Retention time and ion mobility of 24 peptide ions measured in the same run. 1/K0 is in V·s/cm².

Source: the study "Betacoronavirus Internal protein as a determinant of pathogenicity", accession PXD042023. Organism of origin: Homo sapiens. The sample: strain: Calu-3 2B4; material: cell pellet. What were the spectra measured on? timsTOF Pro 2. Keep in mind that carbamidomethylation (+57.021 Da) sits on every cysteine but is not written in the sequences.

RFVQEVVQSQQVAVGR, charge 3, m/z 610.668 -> 1/K0 0.891, RT 27.2 min
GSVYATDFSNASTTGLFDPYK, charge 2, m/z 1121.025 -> 1/K0 1.270, RT 44.7 min
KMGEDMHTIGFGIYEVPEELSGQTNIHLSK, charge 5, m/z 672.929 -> 1/K0 0.962, RT 44.2 min
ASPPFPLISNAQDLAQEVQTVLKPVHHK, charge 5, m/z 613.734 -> 1/K0 0.889, RT 51.6 min
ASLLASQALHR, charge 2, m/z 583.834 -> 1/K0 0.943, RT 22.2 min
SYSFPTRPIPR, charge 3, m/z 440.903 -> 1/K0 0.799, RT 26.4 min
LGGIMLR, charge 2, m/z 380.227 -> 1/K0 0.756, RT 27.0 min
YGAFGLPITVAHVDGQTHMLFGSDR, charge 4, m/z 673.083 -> 1/K0 0.987, RT 46.0 min
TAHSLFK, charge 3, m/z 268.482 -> 1/K0 0.662, RT 7.4 min
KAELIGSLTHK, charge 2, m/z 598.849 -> 1/K0 0.929, RT 16.2 min
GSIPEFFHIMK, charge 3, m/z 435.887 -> 1/K0 0.712, RT 41.4 min
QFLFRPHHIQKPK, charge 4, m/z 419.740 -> 1/K0 0.747, RT 15.0 min
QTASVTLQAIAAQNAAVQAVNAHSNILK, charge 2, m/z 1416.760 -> 1/K0 1.538, RT 44.7 min
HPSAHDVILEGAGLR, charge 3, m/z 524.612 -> 1/K0 0.845, RT 26.2 min
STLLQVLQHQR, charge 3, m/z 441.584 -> 1/K0 0.750, RT 32.6 min
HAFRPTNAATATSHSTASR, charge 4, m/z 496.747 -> 1/K0 0.827, RT 10.2 min
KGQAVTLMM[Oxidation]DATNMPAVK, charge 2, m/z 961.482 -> 1/K0 1.160, RT 32.9 min
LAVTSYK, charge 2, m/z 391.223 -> 1/K0 0.729, RT 16.7 min
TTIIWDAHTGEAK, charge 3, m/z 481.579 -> 1/K0 0.821, RT 25.0 min
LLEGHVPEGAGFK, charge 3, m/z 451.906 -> 1/K0 0.763, RT 27.0 min
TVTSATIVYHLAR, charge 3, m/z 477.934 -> 1/K0 0.837, RT 30.0 min
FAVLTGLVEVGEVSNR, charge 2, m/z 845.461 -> 1/K0 1.190, RT 47.2 min
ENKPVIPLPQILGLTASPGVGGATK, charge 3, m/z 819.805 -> 1/K0 0.985, RT 49.1 min
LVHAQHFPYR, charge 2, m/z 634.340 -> 1/K0 0.949, RT 15.0 min